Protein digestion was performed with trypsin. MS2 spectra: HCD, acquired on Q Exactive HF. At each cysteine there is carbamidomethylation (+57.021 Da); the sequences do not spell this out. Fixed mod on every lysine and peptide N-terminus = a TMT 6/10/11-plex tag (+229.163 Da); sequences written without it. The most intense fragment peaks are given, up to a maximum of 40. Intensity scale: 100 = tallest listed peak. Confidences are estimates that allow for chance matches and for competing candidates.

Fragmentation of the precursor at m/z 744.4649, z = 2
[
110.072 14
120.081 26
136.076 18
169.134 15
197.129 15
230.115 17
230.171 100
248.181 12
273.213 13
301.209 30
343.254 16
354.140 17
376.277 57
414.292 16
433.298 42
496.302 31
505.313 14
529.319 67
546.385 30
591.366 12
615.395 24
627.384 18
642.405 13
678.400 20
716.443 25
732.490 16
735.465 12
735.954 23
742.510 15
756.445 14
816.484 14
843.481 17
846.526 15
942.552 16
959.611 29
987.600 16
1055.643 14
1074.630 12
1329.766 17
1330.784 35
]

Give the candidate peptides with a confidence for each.
  ALDLNSVLGK [99%]

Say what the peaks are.
- cleaved tag, 230.171
- a1, 273.213
- b1, 301.209
- y1, 376.277
- b2, 414.292
- y2, 433.298
- b3, 529.319
- y3, 546.385
- b4, 642.405
- y5, 732.490
- p-H2O^2, 735.465
- p-NH3^2, 735.954
- b5, 756.445
- b6, 843.481
- y6, 846.526
- b7, 942.552
- y7, 959.611
- b8, 1055.643
- y8, 1074.630

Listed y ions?
y1, y2, y3, y5, y6, y7 and y8.